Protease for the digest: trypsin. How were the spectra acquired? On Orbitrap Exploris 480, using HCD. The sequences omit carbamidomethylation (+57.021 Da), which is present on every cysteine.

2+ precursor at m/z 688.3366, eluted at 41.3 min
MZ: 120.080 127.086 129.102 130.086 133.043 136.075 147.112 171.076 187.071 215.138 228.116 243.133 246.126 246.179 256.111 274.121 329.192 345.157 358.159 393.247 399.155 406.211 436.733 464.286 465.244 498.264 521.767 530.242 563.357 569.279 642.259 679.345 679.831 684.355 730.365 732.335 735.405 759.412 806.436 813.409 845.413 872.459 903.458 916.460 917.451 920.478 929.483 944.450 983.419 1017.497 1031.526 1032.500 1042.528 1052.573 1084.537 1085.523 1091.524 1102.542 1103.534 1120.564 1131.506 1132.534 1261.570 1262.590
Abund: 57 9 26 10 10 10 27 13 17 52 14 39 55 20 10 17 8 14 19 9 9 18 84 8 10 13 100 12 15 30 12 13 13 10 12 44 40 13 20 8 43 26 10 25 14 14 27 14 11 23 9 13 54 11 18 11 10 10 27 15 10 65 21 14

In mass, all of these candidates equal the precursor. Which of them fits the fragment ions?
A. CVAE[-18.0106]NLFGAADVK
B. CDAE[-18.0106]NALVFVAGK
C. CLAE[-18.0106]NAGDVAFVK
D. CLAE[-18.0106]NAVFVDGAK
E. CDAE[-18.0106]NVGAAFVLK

Choice C, CLAE[-18.0106]NAGDVAFVK.

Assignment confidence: 0.90
What each peak is:
mz,ion
120.080,F immonium
246.126,a2
735.405,y7
147.112,y1
129.102,y1-H2O
246.179,y2
806.436,y8
1084.537,y11-H2O
274.121,b2
563.357,y5
345.157,b3
920.478,y9
679.831,parent-NH3++
1085.523,y11-NH3
983.419,b10
130.086,y1-NH3
1102.542,y11
903.458,y9-NH3
133.043,a1
256.111,b2-H2O
393.247,y3
1031.526,y10
464.286,y4